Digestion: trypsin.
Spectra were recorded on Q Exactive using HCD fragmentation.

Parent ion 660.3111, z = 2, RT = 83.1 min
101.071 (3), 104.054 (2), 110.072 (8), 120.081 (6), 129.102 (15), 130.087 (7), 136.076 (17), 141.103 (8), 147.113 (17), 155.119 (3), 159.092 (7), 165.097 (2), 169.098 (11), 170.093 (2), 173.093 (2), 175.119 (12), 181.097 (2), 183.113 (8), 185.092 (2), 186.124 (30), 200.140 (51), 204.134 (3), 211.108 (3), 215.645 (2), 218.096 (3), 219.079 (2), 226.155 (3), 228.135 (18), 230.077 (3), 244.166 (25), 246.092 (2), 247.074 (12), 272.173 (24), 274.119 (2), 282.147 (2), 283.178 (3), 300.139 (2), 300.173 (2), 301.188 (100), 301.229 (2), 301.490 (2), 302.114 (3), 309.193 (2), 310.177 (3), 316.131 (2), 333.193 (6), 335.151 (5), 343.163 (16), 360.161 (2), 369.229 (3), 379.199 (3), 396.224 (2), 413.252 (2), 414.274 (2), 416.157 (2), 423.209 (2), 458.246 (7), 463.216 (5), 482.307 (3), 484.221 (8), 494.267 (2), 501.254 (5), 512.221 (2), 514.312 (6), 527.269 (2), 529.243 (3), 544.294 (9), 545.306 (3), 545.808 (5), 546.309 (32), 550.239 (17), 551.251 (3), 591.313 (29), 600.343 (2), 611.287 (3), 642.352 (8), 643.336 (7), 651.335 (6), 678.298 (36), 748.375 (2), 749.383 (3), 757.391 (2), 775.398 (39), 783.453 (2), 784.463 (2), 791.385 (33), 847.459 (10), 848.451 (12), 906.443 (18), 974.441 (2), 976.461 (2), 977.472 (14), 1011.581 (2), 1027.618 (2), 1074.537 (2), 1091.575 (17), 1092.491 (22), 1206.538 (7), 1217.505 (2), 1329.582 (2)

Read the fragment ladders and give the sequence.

The precursor m/z of 660.3111 at charge 2+ translates to a neutral mass of 1318.608 Da.

The y-ion series, read from the C-terminus, with a start of 19.018 (water plus a proton):
y1 175.119: +156.101 = R
y2 335.151: +160.032 = C(+57.02)
y4 550.239: +215.088 = a gap, perhaps N + T, or Q + S
y5 678.298: +128.059 = Q
y6 791.385: +113.087 = L/I
y7 977.472: +186.087 = W
y8 1092.491: +115.019 = D
y9 1206.538: +114.047 = N
What remains between the final y ion and the whole peptide (MH+)? 113.08 = L/I

In the b series, reading runs from the N-terminus and begins at a proton (1.007):
b2 228.135: +227.128 = a gap, perhaps A + R, or L/I + N, or Q + V
b3 343.163: +115.028 = D
b4 529.243: +186.080 = W

Putting the steps together: LNDWLQ[215.088 Da]C(cam)R. This is not a full sequence. Mass does not tell L from I, so L stands for either.

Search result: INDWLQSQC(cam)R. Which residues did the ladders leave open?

The gap of 215.088 is SQ, calculated 215.091.
Calculated mass 1318.609 Da; observed 1318.608 Da.

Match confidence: 99%
Interpreted peaks: 101.071 Q immonium | 159.092 W immonium | 175.119 y1 | 200.140 a2 | 211.108 b2-NH3 | 228.135 b2 | 335.151 y2 | 343.163 b3 | 416.157 int(NDW) | 512.221 b4-NH3 | 529.243 b4 | 550.239 y4 | 678.298 y5 | 791.385 y6 | 977.472 y7 | 1092.491 y8 | 1206.538 y9